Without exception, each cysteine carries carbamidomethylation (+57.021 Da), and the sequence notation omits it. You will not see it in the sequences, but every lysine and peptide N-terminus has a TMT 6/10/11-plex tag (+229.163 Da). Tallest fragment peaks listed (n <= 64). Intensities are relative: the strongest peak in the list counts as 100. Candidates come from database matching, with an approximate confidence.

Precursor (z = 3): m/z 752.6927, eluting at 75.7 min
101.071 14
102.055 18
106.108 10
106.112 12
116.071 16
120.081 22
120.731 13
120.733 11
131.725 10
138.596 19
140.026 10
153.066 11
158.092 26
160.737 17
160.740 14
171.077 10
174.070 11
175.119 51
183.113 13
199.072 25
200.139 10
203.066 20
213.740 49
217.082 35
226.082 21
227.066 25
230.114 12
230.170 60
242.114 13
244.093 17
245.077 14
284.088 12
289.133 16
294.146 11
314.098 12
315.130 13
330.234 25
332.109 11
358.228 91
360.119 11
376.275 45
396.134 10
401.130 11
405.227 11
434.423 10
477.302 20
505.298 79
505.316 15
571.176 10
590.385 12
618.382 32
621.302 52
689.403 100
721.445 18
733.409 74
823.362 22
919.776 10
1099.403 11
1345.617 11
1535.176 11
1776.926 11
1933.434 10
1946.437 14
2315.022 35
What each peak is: 175.119 y1, 405.227 y3, 621.302 y5, 823.362 y7, 358.228 b1, 505.298 b2, 618.382 b3, 733.409 b4, 158.092 y1-NH3, 289.133 y2-NH3, 330.234 a1, 477.302 a2, 590.385 a3, 314.098 int(DSE-H2O), 332.109 int(DSE), 101.071 imm. Q, 102.055 imm. E, 120.081 imm. F, 230.170 intact tag
Ranked matches:
* QFLDTQDENISDSEVMR 99%
Modifications: only the fixed ones
Elemental formula: C91[13C]4H151N24[15N]O36S
Calculated monoisotopic mass: 2255.0579 Da
Precursor mass error: -0.7 ppm
Explained intensity: 45%
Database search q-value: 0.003
Measured neutral mass: 2255.056 Da
Residues whose order the peaks leave open: T5-I10, S11-D12, S13-E14, V15-M16

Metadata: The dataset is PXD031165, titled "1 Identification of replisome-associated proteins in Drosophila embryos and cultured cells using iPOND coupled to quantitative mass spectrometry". Material from Drosophila melanogaster was analysed. Conditions of this sample: material: whole embryos; time: 3-5 h after egg laying (post-MZT); extract: iPOND streptavidin pull-down of EdU-labelled nascent chromatin; multiplexed conditions: EdU pulse and thymidine chase replicates. The proteins were cleaved with trypsin. Fragmentation = HCD.